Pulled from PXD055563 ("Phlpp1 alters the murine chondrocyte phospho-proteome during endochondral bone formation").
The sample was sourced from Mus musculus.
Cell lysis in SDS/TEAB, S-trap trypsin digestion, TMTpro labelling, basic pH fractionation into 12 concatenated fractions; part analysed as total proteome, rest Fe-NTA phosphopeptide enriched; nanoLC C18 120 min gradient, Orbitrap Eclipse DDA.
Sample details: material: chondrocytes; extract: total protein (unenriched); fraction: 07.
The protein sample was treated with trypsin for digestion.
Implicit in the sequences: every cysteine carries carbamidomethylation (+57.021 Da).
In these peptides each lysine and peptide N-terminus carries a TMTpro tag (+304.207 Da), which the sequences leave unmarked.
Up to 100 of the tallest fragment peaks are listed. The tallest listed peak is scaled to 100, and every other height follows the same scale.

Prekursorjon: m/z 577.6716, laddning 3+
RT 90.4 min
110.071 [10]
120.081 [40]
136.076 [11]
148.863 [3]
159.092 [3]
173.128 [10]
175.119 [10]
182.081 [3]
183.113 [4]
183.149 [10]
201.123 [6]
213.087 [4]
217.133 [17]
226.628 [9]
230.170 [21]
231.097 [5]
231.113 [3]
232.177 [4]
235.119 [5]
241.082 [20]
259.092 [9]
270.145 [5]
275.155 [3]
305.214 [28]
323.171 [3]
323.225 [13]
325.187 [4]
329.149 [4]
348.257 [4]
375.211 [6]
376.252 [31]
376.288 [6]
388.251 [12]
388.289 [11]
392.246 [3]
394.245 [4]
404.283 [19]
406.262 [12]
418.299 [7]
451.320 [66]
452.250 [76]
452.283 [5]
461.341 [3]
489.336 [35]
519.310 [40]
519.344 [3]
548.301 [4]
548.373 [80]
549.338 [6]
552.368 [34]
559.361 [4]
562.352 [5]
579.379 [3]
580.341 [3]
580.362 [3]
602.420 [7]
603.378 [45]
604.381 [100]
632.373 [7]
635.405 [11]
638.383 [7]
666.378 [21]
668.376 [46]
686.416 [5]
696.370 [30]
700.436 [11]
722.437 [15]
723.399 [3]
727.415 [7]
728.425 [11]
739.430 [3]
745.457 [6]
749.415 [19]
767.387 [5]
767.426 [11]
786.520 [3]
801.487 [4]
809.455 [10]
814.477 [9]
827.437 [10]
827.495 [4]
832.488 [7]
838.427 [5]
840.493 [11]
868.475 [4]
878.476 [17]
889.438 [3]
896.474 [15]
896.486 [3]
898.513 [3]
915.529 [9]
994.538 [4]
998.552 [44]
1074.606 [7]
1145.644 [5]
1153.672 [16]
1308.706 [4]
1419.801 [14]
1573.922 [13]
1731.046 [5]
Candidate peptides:
  M[Oxidation]PFLSISSPK (firm)
Mods: oxidation on M1
Molecular formula: C67[13C]14H133N13[15N]4O21S
Protein: AHNAK nucleoprotein (Ahnak, E9Q616)
Position in protein: 3133-3142
Measured neutral mass: 1729.993 Da
Annotated peaks:
ion	m/z
imm. F	120.081
whole tag	305.214
y1	451.320
b1	452.250
y2	548.373
b3-CH4SO	632.373
y3	635.405
a3	668.376
b3	696.370
y4	722.437
b4-CH4SO	745.457
b4	809.455
b5-CH4SO	832.488
b5-H2O	878.476
b5	896.486